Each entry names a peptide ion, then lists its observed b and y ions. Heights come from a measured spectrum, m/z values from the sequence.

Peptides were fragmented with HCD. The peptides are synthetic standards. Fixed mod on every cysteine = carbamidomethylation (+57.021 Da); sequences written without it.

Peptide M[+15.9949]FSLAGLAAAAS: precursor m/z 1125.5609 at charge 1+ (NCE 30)
1) 295.111=999 "b2"
2) 382.143=519 "b3"
3) 495.227=180 "b4"
4) 566.264=360 "b5"
5) 623.286=360 "b6"
6) 736.370=350 "b7"
7) 807.407=529 "b8"
8) 878.444=330 "b9"
9) 949.481=170 "b10"

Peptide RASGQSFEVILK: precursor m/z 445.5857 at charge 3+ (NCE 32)
1) 147.113=959 "y1"
2) 158.092=60 "b3^2+"
3) 187.144=30 "y3^2+"
4) 228.146=120 "b2"
5) 250.632=80 "b5^2+"
6) 260.197=849 "y2"
7) 294.148=70 "b6^2+"
8) 315.178=210 "b3"
9) 372.199=949 "b4"
10) 373.281=450 "y3"
11) 374.734=40 "y6^2+"
12) 472.349=529 "y4"
13) 500.258=999 "b5"
14) 587.290=659 "b6"
15) 601.392=809 "y5"
16) 734.358=100 "b7"
17) 748.460=280 "y6"
18) 835.492=260 "y7"
19) 863.401=100 "b8"
20) 962.469=30 "b9"

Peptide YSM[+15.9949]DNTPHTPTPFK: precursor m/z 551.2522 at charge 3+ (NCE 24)
1) 147.113=90 "y1"
2) 251.103=350 "b2"
3) 294.181=20 "y2"
4) 391.234=120 "y3"
5) 398.138=30 "b3"
6) 414.224=20 "y7^2+"
7) 462.751=130 "y8^2+"
8) 481.687=60 "b8^2+"
9) 513.165=50 "b4"
10) 513.274=40 "y9^2+"
11) 532.211=70 "b9^2+"
12) 570.296=130 "y10^2+"
13) 589.334=180 "y5"
14) 627.208=20 "b5"
15) 627.809=360 "y11^2+"
16) 631.261=30 "b11^2+"
17) 690.382=100 "y6"
18) 701.327=869 "y12^2+"
19) 728.256=20 "b6"
20) 744.843=999 "y13^2+"
21) 753.322=20 "b13^2+"
22) 827.441=30 "y7"
23) 924.494=100 "y8"
24) 1025.542=10 "y9"
25) 1254.611=10 "y11"

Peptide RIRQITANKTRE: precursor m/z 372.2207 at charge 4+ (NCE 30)
1) 148.060=30 "y1"
2) 203.108=20 "y3^2+"
3) 213.650=80 "b3^2+"
4) 256.833=50 "b6^3+"
5) 267.156=60 "y4^2+"
6) 270.192=30 "b2"
7) 277.680=160 "b4^2+"
8) 304.162=210 "y2"
9) 324.177=30 "y5^2+"
10) 334.222=200 "b5^2+"
11) 384.746=430 "b6^2+"
12) 405.209=999 "y3"
13) 410.220=30 "y7^2+"
14) 420.264=549 "b7^2+"
15) 426.294=40 "b3"
16) 477.286=410 "b8^2+"
17) 533.304=260 "y4"
18) 541.333=80 "b9^2+"
19) 647.347=120 "y5"
20) 718.384=30 "y6"
21) 819.432=20 "y7"

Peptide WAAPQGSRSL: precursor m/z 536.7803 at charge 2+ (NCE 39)
1) 132.102=20 "y1"
2) 219.134=20 "y2"
3) 258.124=519 "b2"
4) 329.161=110 "b3"
5) 372.704=290 "y7^2+"
6) 375.235=20 "y3"
7) 408.222=10 "y8^2+"
8) 462.267=30 "y4"
9) 519.289=350 "y5"
10) 647.347=360 "y6"
11) 744.400=999 "y7"
12) 815.437=400 "y8"
13) 886.474=310 "y9"

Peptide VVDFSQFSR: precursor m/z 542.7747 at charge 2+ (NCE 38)
1) 175.119=80 "y1"
2) 199.144=150 "b2"
3) 262.151=40 "y2"
4) 314.171=90 "b3"
5) 409.219=60 "y3"
6) 537.278=70 "y4"
7) 624.310=280 "y5"
8) 771.378=470 "y6"
9) 886.405=999 "y7"
10) 985.474=160 "y8"

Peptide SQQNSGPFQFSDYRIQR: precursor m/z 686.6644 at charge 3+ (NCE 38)
1) 175.119=779 "y1"
2) 216.098=909 "b2"
3) 303.178=140 "y2"
4) 344.156=110 "b3"
5) 368.217=999 "y5^2+"
6) 416.262=220 "y3"
7) 425.730=40 "y6^2+"
8) 458.199=60 "b4"
9) 469.246=80 "y7^2+"
10) 542.780=260 "y8^2+"
11) 572.363=30 "y4"
12) 606.810=220 "y9^2+"
13) 680.344=200 "y10^2+"
14) 728.870=480 "y11^2+"
15) 735.426=559 "y5"
16) 757.381=490 "y12^2+"
17) 800.897=470 "y13^2+"
18) 857.918=330 "y14^2+"
19) 921.948=180 "y15^2+"
20) 937.485=60 "y7"
21) 1084.553=70 "y8"
22) 1212.612=40 "y9"

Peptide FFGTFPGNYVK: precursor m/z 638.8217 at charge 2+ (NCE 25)
1) 147.113=140 "y1"
2) 246.181=30 "y2"
3) 295.144=370 "b2"
4) 339.184=40 "y6^2+"
5) 352.166=120 "b3"
6) 409.245=30 "y3"
7) 453.213=130 "b4"
8) 565.287=80 "y10^2+"
9) 580.309=40 "y5"
10) 600.282=80 "b5"
11) 677.362=859 "y6"
12) 824.430=509 "y7"
13) 868.399=40 "b8"
14) 925.478=130 "y8"
15) 982.499=999 "y9"
16) 1129.568=90 "y10"

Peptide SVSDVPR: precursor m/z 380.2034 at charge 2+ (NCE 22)
1) 187.108=240 "b2"
2) 272.172=30 "y2"
3) 274.140=10 "b3"
4) 287.153=20 "y5^2+"
5) 336.687=10 "y6^2+"
6) 371.240=110 "y3"
7) 486.267=50 "y4"
8) 573.299=999 "y5"